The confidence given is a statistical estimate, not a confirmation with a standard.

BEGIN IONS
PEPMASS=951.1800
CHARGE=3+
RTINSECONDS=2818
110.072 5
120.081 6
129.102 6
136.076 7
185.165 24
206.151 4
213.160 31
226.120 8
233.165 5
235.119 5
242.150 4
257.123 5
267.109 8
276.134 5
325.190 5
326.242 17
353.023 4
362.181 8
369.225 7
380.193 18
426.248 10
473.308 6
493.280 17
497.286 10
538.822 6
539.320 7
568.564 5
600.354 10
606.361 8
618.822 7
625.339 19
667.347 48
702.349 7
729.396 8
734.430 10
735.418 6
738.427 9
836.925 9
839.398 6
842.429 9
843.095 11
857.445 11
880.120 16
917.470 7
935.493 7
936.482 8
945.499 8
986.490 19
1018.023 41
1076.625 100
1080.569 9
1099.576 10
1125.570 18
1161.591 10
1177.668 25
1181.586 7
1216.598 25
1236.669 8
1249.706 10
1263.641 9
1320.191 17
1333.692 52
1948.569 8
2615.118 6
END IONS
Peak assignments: 110.072 = imm(H) | 120.081 = imm(F) | 136.076 = imm(Y) | 185.165 = a2 | 213.160 = b2 | 326.242 = b3 | 362.181 = int(HLE-H2O) | 380.193 = int(HLE) | 473.308 = b4 | 600.354 = y5 | 618.822 = y10 2+ | 667.347 = y11 2+ | 702.349 = int(PEIQYA) | 729.396 = y6 | 842.429 = y21 3+ | 857.445 = y7 | 986.490 = y8 | 1018.023 = y17 2+ | 1099.576 = y9 | 1125.570 = y19 2+ | 1333.692 = y11
Proposed peptide: IVIFQSKPEIQYAPHLEQEPTNLR isolated at M+1
Estimated confidence: 75%
Lower-ranked matches: IVIFQ(deam)SKPEIQYAPHLEQEPTNLR (prob. 10%)
Deamidation and a 13C precursor both add about 1 Da.
Protein: Transmembrane protein 59 (TMEM59, Q9BXS4) | Position in protein: 177-200 | Protein's organism: Homo sapiens

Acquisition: This one is from Homo sapiens. The enzyme used for digestion was trypsin. Precursor fragmentation: HCD.